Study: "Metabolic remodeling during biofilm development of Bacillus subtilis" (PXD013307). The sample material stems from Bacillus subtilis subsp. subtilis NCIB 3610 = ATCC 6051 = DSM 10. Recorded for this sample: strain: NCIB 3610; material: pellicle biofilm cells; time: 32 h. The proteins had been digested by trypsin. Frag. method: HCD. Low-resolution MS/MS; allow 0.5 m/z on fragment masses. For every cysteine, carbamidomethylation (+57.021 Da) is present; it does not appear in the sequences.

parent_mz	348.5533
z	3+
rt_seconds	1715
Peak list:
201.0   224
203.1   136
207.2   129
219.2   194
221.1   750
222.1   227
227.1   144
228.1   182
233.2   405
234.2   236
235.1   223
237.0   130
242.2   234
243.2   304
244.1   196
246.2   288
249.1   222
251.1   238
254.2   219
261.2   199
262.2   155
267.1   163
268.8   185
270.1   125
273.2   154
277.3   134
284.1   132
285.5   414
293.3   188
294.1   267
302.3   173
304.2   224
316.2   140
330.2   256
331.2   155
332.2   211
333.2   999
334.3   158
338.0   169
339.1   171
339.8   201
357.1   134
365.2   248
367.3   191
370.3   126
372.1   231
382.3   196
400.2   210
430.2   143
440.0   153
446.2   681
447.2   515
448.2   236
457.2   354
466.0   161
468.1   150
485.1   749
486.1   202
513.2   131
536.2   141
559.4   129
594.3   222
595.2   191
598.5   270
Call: IKQDILSVK 0.99
Formula: C47H86N12O14
Matched intensity: 25%
Backbone bonds with an ion: 7 of 8
Species: Bacillus subtilis
Neutral mass: 1042.638 Da
Residues whose order the peaks leave open: V8-K9
Ions assigned: 333.2 = y3 | 485.1 = b4 | 446.2 = y4 | 243.2 = b4++ | 246.2 = y2 | 242.2 = b2 | 486.1 = b4 isotope | 466.0 = y8++ | 559.4 = y5 | 370.3 = b3